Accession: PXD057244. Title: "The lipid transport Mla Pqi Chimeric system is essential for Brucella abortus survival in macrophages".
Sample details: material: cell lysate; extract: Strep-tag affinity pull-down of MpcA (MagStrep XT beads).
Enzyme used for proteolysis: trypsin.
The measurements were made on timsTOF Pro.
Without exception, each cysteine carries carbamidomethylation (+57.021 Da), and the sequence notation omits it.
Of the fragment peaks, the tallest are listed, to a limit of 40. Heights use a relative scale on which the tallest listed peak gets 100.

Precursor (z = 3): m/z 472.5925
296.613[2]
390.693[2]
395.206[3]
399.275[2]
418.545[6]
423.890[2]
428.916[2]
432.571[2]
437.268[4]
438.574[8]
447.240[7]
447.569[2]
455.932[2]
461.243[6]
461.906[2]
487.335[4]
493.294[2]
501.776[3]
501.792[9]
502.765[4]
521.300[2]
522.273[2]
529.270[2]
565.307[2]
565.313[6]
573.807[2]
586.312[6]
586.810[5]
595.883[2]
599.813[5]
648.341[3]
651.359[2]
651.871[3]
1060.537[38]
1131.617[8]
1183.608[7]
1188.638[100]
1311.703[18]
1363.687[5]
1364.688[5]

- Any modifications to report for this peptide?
  Nope.

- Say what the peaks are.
  487.34 y4
437.27 y7(2+)
501.79 y8(2+)
1131.62 y9
1188.64 y10
651.36 y11(2+)
399.28 y3-NH3
586.31 y10-NH3(2+)
586.81 y10-NH3(2+) M+1

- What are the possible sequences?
  NIGEERTEAIRK
Confidence in the match: 99%

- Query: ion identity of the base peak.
  The ion y10 gives the peak at m/z 1188.638; it corresponds to the last 10 residues (GEERTEAIRK), charge 1+.

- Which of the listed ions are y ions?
  y4, y7, y8, y9, y10 and y11.